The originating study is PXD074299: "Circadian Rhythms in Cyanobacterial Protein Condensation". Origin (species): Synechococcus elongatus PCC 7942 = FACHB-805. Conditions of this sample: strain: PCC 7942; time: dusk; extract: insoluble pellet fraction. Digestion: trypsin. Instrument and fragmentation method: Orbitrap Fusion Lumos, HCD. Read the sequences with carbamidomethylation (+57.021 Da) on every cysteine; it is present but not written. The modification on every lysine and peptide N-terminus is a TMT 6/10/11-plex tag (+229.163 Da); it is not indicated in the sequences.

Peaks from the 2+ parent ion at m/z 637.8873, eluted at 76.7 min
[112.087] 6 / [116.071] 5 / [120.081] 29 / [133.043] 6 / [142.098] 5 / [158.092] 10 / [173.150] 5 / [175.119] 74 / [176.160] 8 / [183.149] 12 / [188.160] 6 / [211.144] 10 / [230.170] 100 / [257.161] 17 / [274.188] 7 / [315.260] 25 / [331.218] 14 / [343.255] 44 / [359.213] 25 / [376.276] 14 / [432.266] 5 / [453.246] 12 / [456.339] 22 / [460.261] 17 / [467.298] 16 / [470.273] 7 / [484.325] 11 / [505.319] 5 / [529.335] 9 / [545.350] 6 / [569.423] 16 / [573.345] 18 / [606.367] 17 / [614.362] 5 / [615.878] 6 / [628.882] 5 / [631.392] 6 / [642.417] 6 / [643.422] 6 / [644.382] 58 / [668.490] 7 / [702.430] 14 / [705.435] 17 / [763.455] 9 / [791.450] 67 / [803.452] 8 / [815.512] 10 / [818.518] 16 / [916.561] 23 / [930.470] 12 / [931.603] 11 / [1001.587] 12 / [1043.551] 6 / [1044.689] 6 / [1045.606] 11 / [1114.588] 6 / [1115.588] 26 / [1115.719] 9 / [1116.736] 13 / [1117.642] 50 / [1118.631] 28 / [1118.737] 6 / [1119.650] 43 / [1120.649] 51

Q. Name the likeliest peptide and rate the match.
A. ETIAFPIVR - very strong

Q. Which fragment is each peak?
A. 175.119 -> y1 | 274.188 -> y2 | 484.325 -> y4 | 631.392 -> y5 | 702.430 -> y6 | 815.512 -> y7 | 916.561 -> y8 | 359.213 -> b1 | 460.261 -> b2 | 573.345 -> b3 | 644.382 -> b4 | 791.450 -> b5 | 1001.587 -> b7 | 158.092 -> y1-NH3 | 257.161 -> y2-NH3 | 467.298 -> y4-NH3 | 614.362 -> y5-NH3 | 331.218 -> a1 | 432.266 -> a2 | 545.350 -> a3 | 763.455 -> a5 | 628.882 -> precursor-H2O²⁺ | 112.087 -> R-NH3 immonium | 120.081 -> F immonium | 230.170 -> whole tag

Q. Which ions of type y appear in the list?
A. y1, y2, y4, y5, y6, y7 and y8.